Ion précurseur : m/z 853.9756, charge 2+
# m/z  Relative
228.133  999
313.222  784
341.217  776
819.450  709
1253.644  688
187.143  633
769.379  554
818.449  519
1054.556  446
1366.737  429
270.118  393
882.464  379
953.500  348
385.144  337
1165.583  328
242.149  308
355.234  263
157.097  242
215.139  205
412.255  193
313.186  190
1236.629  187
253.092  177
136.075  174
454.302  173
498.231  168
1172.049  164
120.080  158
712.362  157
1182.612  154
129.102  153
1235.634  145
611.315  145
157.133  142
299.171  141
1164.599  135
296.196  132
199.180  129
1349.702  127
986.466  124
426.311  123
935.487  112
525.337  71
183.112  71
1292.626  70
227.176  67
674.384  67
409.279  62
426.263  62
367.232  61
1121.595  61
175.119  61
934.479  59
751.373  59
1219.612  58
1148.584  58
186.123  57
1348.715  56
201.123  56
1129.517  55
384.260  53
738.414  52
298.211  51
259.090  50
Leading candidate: VGAIIAQTALGTLIDHN - 99%
Formula: C75H127N21O24 | Calculated monoisotopic mass: 1705.9363 Da | Precursor error: +0.2 ppm | Intensity explained: 75% | Backbone bonds with an ion: 14 of 16 | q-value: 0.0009 | From protein: Inorganic phosphate transporter PHO84 (PHO84, P25297) | Protein positions: 493-509 | Taxon: Saccharomyces cerevisiae | Termini: one end was not made by the enzyme
Annotation:
  270.118 y(2) +HN
  385.144 y(3) +D
  498.231 y(4) +I
  611.315 y(5) +L
  712.362 y(6) +T
  769.379 y(7) +G
  882.464 y(8) +L
  953.500 y(9) +A
  1054.556 y(10) +T
  1182.612 y(11) +Q
  1253.644 y(12) +A
  1366.737 y(13) +I
  157.097 b(2) +VG
  228.133 b(3) +A
  341.217 b(4) +I
  454.302 b(5) +I
  525.337 b(6) +A
  253.092 y(2)-NH3
  751.373 y(7)-H2O
  935.487 y(9)-H2O
  1164.599 y(11)-H2O
  1165.583 y(11)-NH3
  1235.634 y(12)-H2O
  1236.629 y(12)-NH3
  1348.715 y(13)-H2O
  1349.702 y(13)-NH3
  129.102 a(2)
  313.222 a(4)
  187.143 int(TL-CO)
  199.180 int(II-CO)
  215.139 int(TL)
  227.176 int(II)
  242.149 int(GAI)
  298.211 int(AII)
  313.186 int(IAQ)
  355.234 int(GAII)

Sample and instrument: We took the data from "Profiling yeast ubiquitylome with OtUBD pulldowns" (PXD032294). Sample organism: Saccharomyces cerevisiae. Experimental condition: material: whole cell lysate, affinity pulldown eluate; medium: YPD; time: mid-exponential phase. Proteins were subjected to digestion with trypsin. The instrument in this experiment was Q Exactive.